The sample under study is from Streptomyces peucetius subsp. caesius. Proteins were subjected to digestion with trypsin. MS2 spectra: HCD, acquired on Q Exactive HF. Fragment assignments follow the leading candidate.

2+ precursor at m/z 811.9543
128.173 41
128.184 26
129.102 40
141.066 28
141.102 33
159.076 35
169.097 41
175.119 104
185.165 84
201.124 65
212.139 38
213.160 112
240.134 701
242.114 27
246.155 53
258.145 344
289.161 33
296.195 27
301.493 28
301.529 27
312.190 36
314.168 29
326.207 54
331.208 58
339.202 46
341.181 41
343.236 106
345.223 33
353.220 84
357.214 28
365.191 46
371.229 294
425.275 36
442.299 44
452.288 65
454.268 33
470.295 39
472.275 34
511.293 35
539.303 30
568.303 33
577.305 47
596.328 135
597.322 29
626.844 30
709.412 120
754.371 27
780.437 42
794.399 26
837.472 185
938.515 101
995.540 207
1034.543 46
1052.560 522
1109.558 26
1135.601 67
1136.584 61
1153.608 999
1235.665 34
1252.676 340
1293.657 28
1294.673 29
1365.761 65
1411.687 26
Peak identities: 141.066 is b2-H2O, 159.076 is b2, 175.119 is y1, 185.165 is internal-VL-CO, 201.124 is internal-TV, 213.160 is internal-VL, 240.134 is b3-H2O, 246.155 is y2, 258.145 is b3, 343.236 is a4, 345.223 is y3, 353.220 is b4-H2O, 365.191 is internal-LGGH, 371.229 is b4, 452.288 is b5-H2O, 470.295 is b5, 539.303 is y5, 568.303 is y13-H2O++, 577.305 is y13++, 596.328 is y6, 626.844 is y14++, 709.412 is y7, 780.437 is y8, 837.472 is y9, 938.515 is y10, 995.540 is y11, 1034.543 is y12-H2O, 1052.560 is y12, 1135.601 is y13-H2O, 1136.584 is y13-NH3, 1153.608 is y13, 1235.665 is y14-NH3, 1252.676 is y14, 1365.761 is y15
First choice: GTVLVTGGTGALGGHVAR
Conf.: 99%
Mods: none
Formula: C69H119N23O22
Error: +2.5 ppm
Cleavages seen: 15 of 17
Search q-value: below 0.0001
Measured neutral mass: 1621.894 Da
Order not fixed by the main ion series: G1-T2, G14-H15